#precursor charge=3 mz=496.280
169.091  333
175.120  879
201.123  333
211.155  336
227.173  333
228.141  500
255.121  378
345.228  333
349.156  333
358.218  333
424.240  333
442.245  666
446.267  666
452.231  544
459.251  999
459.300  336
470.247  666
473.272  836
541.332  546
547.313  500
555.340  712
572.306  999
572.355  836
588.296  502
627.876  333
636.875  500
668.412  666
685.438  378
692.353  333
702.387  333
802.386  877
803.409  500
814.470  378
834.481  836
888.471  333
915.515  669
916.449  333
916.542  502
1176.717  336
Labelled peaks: 175.120 y1, 345.228 y3, 572.355 y5, 685.438 y6, 814.470 y7, 915.515 y8, 636.875 y11(2+), 572.306 b5, 802.386 b7, 442.245 y4-NH3, 668.412 y6-NH3, 627.876 y11-H2O(2+)
Leading candidate: VDPLFTELLNGIR
Conf.: 99%
PTMs: none; Monoisotopic mass: 1485.8191 Da; Backbone bonds with an ion: 7 of 12; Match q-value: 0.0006; Measured neutral mass: 1485.818 Da; Order taken from the database: V1-D2, P3-F5, L9-N10, G11-I12

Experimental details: The sample originates from Homo sapiens. The sample: strain: induced pluripotent stem cell line 606A1, passage 46; material: cell lysate. For digestion, trypsin was used. Instrument: TripleTOF 5600.